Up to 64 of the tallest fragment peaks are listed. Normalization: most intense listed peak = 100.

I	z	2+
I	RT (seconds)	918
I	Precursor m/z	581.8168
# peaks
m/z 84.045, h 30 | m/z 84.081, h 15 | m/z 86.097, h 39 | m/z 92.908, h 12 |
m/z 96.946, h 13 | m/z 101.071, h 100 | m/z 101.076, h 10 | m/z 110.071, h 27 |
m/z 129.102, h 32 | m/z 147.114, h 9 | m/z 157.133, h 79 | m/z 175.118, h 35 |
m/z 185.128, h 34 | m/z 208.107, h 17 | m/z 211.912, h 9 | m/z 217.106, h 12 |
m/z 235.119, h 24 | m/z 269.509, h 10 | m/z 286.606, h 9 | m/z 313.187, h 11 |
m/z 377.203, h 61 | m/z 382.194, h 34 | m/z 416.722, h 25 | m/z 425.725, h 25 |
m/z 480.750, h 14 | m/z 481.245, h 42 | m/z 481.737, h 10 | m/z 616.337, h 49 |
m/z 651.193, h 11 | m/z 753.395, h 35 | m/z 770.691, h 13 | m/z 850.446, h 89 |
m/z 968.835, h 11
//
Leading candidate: AIQPHGAAIER
P(correct): 0.99
Other candidates: none close
Monoisotopic mass: 1161.6255 Da; Precursor mass error: -5.5 ppm; Backbone bonds with an ion: 5 of 10; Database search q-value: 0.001; Precursor neutral mass: 1161.619 Da; Residues whose order the peaks leave open: A1-I2, G6-E10
Peak annotations: E-H2O immonium 84.045; L/I immonium 86.097; Q immonium 101.071; H immonium 110.071; a2 157.133; y1 175.118; b2 185.128; int. PH 235.119; b3 313.187; y7^2 377.203; y8-H2O^2 416.722; y8^2 425.725; y9-H2O^2 480.750; y9-NH3^2 481.245; y6 616.337; y7 753.395; y8 850.446

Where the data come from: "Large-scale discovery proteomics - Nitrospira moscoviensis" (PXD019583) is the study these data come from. Sample: Nitrospira moscoviensis. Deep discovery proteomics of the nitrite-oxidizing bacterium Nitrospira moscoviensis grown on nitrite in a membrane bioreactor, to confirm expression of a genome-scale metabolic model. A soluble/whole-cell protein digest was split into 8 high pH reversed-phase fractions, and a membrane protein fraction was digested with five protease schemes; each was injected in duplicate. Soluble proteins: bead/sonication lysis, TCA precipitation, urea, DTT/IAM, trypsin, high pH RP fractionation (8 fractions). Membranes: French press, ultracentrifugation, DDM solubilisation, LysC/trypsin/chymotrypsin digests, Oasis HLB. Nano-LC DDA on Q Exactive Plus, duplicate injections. Experimental condition: run type: fraction series; strain: M-1; genome: NZ_CP011801.1; material: cells; medium: NOB mineral salts medium with nitrite; setting: membrane bioreactor, steady state; extract: soluble protein fraction, high pH reversed-phase fractionated; fraction: high pH fraction 3. The proteins were cleaved with trypsin.